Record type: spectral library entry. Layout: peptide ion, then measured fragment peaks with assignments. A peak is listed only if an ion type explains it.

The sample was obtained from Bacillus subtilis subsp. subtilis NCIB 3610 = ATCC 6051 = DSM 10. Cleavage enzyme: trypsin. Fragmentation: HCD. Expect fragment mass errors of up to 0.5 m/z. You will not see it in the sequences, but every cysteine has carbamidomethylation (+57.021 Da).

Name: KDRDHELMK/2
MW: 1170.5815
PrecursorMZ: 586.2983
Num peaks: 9
244.2 453 b2
260.1 309 y2-H2O
278.2 412 y2
391.2 792 y3
497.2 345 b4-H2O
513.3 564 b8^2+ or y8-H2O^2+
515.2 529 b4
577.4 999 p-H2O^2+
781.3 352 b6
Conf.: probable